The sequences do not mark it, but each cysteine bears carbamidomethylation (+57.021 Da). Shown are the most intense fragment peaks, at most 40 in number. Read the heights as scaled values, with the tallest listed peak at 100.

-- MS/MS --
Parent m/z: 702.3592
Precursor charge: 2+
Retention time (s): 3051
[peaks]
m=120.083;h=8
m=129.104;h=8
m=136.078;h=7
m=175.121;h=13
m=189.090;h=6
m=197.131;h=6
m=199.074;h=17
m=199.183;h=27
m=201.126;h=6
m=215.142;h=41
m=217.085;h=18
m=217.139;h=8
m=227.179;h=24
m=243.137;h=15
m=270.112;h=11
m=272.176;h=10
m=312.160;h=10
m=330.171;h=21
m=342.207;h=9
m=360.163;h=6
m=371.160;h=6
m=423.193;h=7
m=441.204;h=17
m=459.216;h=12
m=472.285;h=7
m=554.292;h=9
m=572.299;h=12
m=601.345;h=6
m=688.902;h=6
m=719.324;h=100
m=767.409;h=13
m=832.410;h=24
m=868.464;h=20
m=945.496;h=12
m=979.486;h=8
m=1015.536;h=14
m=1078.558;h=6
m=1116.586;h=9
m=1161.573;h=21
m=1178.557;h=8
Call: EISELIPNMSDR, 99%
Modified residues: none
Elemental formula: C58H98N16O22S
Intensity explained: 70%
Backbone bonds with an ion: 6 of 11
Taxon: Brochothrix thermosphacta
Precursor neutral mass: 1402.704 Da
Residues whose order the peaks leave open: E1-I2, P7-D11
Fragment ions: {"y1": 175.121, "int. SE-CO": 189.090, "int. SE-H2O": 199.074, "int. LI-CO": 199.183, "int. IS": 201.126, "a2": 215.142, "int. SE": 217.085, "int. LI": 227.179, "b2": 243.137, "b3-H2O": 312.160, "b3": 330.171, "y6 2+": 360.163, "b4-H2O": 441.204, "b4": 459.216, "b5-H2O": 554.292, "b5": 572.299, "y6": 719.324, "y7": 832.410, "y8": 945.496, "y10": 1161.573}

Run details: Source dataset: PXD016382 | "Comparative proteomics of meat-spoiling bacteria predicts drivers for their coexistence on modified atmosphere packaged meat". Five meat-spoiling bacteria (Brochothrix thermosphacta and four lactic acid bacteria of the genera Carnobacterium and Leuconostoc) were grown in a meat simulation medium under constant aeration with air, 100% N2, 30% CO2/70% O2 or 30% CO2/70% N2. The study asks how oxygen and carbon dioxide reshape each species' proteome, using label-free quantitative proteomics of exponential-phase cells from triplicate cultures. Recorded for this sample: material: bacterial cells; medium: meat simulation medium; time: exponential growth phase. The proteins had been digested by trypsin. The measurements used Q Exactive HF-X as the mass spectrometer and HCD for fragmentation.